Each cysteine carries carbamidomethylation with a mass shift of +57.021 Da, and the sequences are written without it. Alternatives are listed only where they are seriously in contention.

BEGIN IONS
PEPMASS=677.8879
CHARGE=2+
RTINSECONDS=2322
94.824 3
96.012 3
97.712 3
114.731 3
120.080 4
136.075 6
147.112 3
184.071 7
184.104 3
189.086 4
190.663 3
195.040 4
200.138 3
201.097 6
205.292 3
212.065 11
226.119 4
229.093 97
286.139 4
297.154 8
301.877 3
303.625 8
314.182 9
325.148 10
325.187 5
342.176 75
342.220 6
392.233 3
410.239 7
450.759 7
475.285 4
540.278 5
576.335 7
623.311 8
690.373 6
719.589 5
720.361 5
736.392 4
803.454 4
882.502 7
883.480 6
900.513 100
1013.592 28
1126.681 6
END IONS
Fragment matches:
900.51,y8
229.09,b2
342.18,b3
1013.59,y9
212.07,b2-NH3
325.15,b3-NH3
314.18,a3
882.50,y8-H2O
576.34,y5
450.76,y8^2
883.48,y8-NH3
690.37,y6
1126.68,y10
201.10,a2
540.28,int PLNTN
325.19,int PLN
803.45,y7
475.29,y4
147.11,y1
Peptide call: NNILPLNTNTIK
Posterior probability: 0.99
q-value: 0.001
Protein: Lysosomal beta glucosidase (gluA, Q23892)
Location: 477-488
Order not fixed by the main ion series: N9-I11

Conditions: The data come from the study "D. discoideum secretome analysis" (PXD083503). The sample analysed here came from Dictyostelium discoideum. The sample: material: culture supernatant (secretome); treatment: starvation; time: 6 h; medium: phosphate buffer-sorbitol with 100 µM CaCl2. Cleavage enzyme: trypsin. Instrument for these spectra: Q Exactive.